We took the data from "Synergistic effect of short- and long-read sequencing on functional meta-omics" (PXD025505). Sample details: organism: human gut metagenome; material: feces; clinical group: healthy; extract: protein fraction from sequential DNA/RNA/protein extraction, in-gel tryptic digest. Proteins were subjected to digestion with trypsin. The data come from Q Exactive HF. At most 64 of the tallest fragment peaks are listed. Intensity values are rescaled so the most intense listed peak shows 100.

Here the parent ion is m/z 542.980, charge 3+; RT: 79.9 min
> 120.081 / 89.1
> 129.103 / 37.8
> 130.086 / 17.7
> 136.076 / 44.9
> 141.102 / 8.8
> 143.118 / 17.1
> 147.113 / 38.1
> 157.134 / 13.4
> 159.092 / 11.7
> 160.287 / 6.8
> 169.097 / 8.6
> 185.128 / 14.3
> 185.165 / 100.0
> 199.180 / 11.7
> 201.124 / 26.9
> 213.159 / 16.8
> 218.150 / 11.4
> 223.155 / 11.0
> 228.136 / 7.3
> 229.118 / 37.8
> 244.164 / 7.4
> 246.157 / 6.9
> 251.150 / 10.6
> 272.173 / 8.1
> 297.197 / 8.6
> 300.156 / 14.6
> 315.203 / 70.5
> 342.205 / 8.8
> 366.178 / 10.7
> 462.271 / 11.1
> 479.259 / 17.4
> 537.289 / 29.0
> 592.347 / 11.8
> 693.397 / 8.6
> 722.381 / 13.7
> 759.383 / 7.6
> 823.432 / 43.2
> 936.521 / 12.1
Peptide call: VLLDIHITPYFPAK, high
Mods: none
Molecular formula: C80H123N17O19
Monoisotopic mass: 1625.9181 Da
Explained intensity: 80%
Backbone bonds with an ion: 9 of 13
Order not shown by the fragments: V1-L2, L3-I5, P9-Y10
Explained peaks: a2 at 185.165, immonium F at 120.081, y3 at 315.203, immonium Y at 136.076, y7 at 823.432, y1 at 147.113, int(LD) at 229.118, y1-H2O at 129.103, y9²⁺ at 537.289, y2-NH3 at 201.124, y1-NH3 at 130.086, int(LDIH) at 479.259, b2 at 213.159, y6 at 722.381, y8 at 936.521, y2 at 218.150, y4 at 462.271, int(IH-CO) at 223.155, int(DIH) at 366.178, int(IH) at 251.150, int(PA-CO) at 141.102, int(PA) at 169.097